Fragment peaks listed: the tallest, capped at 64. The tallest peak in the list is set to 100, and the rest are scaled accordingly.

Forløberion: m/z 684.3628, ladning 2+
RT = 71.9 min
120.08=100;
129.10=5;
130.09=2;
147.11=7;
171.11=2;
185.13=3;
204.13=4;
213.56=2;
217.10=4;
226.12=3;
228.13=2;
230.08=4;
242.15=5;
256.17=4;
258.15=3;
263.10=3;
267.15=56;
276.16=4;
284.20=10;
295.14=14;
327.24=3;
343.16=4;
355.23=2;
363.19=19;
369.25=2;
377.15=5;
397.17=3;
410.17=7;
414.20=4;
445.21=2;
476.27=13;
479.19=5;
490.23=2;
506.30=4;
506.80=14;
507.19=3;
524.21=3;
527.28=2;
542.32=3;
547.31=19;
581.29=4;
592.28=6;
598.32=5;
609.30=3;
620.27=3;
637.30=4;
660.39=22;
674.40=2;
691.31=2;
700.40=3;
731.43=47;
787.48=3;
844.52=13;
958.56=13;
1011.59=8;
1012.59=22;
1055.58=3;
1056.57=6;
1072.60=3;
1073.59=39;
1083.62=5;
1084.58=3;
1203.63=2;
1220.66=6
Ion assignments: imm. F at 120.08, y1-18 at 129.10, y1-17 at 130.09, y1 at 147.11, int. LA at 185.13, int. NL at 228.13, int. N[Deamidated]N at 230.08, int. ALA at 256.17, y2-18 at 258.15, int. FN[Deamidated] at 263.10, a2 at 267.15, y2 at 276.16, b2 at 295.14, int. N[Deamidated]NL at 343.16, y3 at 363.19, int. LALA at 369.25, int. FN[Deamidated]N at 377.15, b3 at 410.17, int. N[Deamidated]NLA at 414.20, y4 at 476.27, int. FN[Deamidated]NL at 490.23, b4-17 at 507.19, b4 at 524.21, y5 at 547.31, a5 at 609.30, b5-17 at 620.27, b5 at 637.30, y6 at 660.39, b6-17 at 691.31, y7 at 731.43, y8 at 844.52, y9 at 958.56, y10-18 at 1055.58, y10-17 at 1056.57, y10 at 1073.59, y11 at 1220.66
Candidate: FFN[Deamidated]NLALALSEK (0.99)
Modified residues: deamidation on N3 | Formula: C64H98N14O19 | Precursor mass error: -1.6 ppm | Explained intensity: 77% | Bond coverage: 11 of 11 | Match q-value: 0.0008

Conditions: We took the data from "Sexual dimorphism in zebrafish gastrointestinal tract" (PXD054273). The specimen is from Danio rerio. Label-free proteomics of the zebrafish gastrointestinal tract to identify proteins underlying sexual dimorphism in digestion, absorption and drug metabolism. Recorded for this sample: material: gastrointestinal tract. Proteins were subjected to digestion with trypsin. Spectra from Q Exactive HF, fragmentation method HCD.